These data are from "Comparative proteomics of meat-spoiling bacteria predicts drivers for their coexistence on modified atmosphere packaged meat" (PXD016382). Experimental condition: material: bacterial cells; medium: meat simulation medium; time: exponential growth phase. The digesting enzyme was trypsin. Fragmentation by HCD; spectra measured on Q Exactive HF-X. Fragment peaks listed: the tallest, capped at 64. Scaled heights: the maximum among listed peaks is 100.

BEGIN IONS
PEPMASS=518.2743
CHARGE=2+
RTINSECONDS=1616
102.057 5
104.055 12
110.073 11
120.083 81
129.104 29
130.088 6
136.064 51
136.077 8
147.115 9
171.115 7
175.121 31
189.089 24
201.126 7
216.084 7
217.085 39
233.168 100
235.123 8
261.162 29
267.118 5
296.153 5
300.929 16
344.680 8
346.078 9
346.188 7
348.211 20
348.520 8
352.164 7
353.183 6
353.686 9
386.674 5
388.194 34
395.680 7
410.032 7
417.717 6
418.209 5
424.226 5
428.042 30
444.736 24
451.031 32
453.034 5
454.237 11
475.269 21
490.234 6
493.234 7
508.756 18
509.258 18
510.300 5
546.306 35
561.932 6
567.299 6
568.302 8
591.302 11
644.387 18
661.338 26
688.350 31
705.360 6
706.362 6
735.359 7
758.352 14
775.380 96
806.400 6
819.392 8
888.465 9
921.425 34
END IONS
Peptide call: FLNDAGKDR (confidence 99%)
PTMs: none; Molecular formula: C44H70N14O15; Backbone bonds with an ion: 6 of 8; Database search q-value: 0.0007; Order taken from the database: G6-D8
Assigned peaks:
mz,ion
120.083,imm. F
175.121,y1+
233.168,a2+
261.162,b2+
388.194,y7++
444.736,y8++
475.269,y4+
490.234,b4+
546.306,y5+
661.338,y6+
758.352,y7-NH3+
775.380,y7+
888.465,y8+